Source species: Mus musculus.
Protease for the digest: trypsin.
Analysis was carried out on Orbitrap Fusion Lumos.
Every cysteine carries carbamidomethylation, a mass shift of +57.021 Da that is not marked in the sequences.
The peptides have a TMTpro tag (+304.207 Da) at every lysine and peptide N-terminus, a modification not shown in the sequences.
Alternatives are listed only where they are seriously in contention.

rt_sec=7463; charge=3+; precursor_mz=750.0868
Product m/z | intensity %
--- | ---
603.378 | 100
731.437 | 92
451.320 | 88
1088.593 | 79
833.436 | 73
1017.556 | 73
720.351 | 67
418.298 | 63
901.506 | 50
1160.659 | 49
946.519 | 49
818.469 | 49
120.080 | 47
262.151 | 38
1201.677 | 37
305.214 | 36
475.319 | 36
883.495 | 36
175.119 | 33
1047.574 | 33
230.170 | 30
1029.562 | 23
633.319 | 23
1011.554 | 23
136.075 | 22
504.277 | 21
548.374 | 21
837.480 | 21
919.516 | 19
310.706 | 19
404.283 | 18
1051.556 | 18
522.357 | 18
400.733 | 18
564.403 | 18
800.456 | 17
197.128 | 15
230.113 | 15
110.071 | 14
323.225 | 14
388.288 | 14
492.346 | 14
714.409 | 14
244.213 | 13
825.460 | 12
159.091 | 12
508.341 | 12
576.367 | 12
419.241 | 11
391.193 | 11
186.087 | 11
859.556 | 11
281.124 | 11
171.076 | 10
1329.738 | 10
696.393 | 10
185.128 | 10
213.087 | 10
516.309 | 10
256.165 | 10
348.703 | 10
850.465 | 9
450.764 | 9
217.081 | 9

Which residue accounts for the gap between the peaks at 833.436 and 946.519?
The difference is 113.083, which corresponds to leucine or isoleucine (L/I), residue mass 113.084.

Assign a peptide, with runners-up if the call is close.
LGQQSTQLAALISELESR
Certainty: secure, 99%

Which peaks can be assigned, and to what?
  175.12 y(1)
  262.15 y(2)
  391.19 y(3)
  504.28 y(4)
  633.32 y(5)
  720.35 y(6)
  833.44 y(7)
  946.52 y(8)
  1017.56 y(9)
  1088.59 y(10)
  1201.68 y(11)
  1329.74 y(12)
  418.30 b(1)
  475.32 b(2)
  603.38 b(3)
  731.44 b(4)
  818.47 b(5)
  919.52 b(6)
  1047.57 b(7)
  1160.66 b(8)
  714.41 b(4)-NH3
  800.46 b(5)-H2O
  901.51 b(6)-H2O
  1029.56 b(7)-H2O
  185.13 internal-LA
  186.09 internal-GQ
  217.08 internal-SE
  230.11 internal-TQ
  256.17 internal-LAA
  305.21 tag ion

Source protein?
E3 ubiquitin-protein ligase TRIM11 (Trim11, Q99PQ2), residues 217 to 234.

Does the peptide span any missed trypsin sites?
Zero.